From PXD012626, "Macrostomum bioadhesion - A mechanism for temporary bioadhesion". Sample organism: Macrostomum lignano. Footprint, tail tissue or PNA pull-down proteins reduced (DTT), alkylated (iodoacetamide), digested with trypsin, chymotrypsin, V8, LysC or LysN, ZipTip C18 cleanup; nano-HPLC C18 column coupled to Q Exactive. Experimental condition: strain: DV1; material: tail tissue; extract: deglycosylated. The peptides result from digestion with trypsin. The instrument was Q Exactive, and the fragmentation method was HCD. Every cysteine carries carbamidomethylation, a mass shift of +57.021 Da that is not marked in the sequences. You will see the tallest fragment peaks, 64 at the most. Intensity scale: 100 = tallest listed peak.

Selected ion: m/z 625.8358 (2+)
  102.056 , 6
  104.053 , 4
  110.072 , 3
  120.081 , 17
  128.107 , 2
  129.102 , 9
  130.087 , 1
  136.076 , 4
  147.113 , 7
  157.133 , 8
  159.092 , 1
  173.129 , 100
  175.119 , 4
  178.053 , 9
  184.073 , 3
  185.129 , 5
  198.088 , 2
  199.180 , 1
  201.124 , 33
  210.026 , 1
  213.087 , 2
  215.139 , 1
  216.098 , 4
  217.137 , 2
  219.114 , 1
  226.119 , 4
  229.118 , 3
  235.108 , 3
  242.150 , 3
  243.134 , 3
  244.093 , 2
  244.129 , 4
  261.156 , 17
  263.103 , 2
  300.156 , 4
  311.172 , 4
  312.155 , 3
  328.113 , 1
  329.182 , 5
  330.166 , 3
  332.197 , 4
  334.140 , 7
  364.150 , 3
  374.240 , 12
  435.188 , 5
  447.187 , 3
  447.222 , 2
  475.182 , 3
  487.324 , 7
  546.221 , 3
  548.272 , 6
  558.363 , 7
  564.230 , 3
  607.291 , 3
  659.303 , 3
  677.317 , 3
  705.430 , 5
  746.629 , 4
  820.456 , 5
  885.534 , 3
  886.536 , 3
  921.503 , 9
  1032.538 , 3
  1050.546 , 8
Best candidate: SLETDFALINK - 0.99
Calculated mass: 1249.6554 Da | Precursor error: +1.3 ppm | Protein's organism: Macrostomum lignano
Fragment ions:
  102.056 , 6 E immonium
  104.053 , 4 unknown
  110.072 , 3 unknown
  120.081 , 17 F immonium
  128.107 , 2 unknown
  129.102 , 9 y1-H2O+
  130.087 , 1 y1-NH3+
  136.076 , 4 unknown
  147.113 , 7 y1+
  157.133 , 8 internal-AL-CO
  159.092 , 1 unknown
  173.129 , 100 a2+
  175.119 , 4 unknown
  178.053 , 9 unknown
  184.073 , 3 unknown
  185.129 , 5 internal-AL
  198.088 , 2 unknown
  199.180 , 1 unknown
  201.124 , 33 b2+
  210.026 , 1 unknown
  213.087 , 2 unknown
  215.139 , 1 internal-LE-CO
  216.098 , 4 unknown
  217.137 , 2 unknown
  219.114 , 1 internal-FA
  226.119 , 4 unknown
  229.118 , 3 unknown
  235.108 , 3 internal-DF-CO
  242.150 , 3 unknown
  243.134 , 3 internal-LE
  244.093 , 2 unknown
  244.129 , 4 y2-NH3+
  261.156 , 17 y2+
  263.103 , 2 internal-DF
  300.156 , 4 unknown
  311.172 , 4 unknown
  312.155 , 3 b3-H2O+
  328.113 , 1 unknown
  329.182 , 5 unknown
  330.166 , 3 b3+
  332.197 , 4 internal-FAL
  334.140 , 7 internal-DFA
  364.150 , 3 internal-TDF
  374.240 , 12 y3+
  435.188 , 5 internal-TDFA
  447.187 , 3 unknown
  447.222 , 2 internal-DFAL
  475.182 , 3 unknown
  487.324 , 7 y4+
  546.221 , 3 unknown
  548.272 , 6 unknown
  558.363 , 7 y5+
  564.230 , 3 unknown
  607.291 , 3 unknown
  659.303 , 3 unknown
  677.317 , 3 unknown
  705.430 , 5 y6+
  746.629 , 4 unknown
  820.456 , 5 y7+
  885.534 , 3 unknown
  886.536 , 3 unknown
  921.503 , 9 y8+
  1032.538 , 3 y9-H2O+
  1050.546 , 8 y9+